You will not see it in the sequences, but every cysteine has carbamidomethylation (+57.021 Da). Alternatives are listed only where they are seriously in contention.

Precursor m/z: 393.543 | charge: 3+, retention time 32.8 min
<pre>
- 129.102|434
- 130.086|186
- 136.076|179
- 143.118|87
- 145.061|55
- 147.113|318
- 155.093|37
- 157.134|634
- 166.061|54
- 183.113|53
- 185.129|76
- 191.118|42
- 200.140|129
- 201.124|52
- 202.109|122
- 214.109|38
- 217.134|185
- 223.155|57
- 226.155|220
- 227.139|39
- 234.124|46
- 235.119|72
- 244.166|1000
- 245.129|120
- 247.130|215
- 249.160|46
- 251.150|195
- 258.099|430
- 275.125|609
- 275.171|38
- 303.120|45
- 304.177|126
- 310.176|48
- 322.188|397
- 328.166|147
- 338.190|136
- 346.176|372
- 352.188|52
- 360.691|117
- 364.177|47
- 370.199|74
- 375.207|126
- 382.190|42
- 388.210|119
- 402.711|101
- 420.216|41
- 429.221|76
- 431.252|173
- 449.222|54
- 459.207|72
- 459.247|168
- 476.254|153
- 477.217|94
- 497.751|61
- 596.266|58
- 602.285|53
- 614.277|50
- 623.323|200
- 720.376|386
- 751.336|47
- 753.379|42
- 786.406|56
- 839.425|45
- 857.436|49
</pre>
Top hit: ALHHPFTMPK, 99%
PTMs: none; Formula: C55H83N15O12S; Calculated monoisotopic mass: 1177.6066 Da; Intensity explained: 78%; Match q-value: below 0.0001; Measured neutral mass: 1177.607 Da; Order not shown by the fragments: A1-L2
Explained peaks: {"y1": 147.113, "y2": 244.166, "y3": 375.207, "y4": 476.254, "y5": 623.323, "y6": 720.376, "y6^2+": 360.691, "y7": 857.436, "y7^2+": 429.221, "y8^2+": 497.751, "b2": 185.129, "b3": 322.188, "b4": 459.247, "b6^2+": 352.188, "b7^2+": 402.711, "y1-18": 129.102, "y1-17": 130.086, "y2-18": 226.155, "y2-17": 227.139, "y7-18": 839.425, "y7-18^2+": 420.216, "b3-18": 304.177, "b7-18": 786.406, "a2": 157.134, "a4": 431.252, "int PF-28": 217.134, "int LH-28": 223.155, "int HP": 235.119, "int PF": 245.129, "int HH-28": 247.130, "int LH": 251.150, "int HH": 275.125, "int PFT-18": 328.166, "int PFT": 346.176, "int HPF": 382.190, "int LHH": 388.210, "int PFTM": 477.217}

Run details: The study's record names Sulfurospirillum multivorans and Sulfurospirillum cavolei NBRC 109482. The proteins had been digested by trypsin. Note that the data were acquired on Orbitrap Fusion with HCD fragmentation.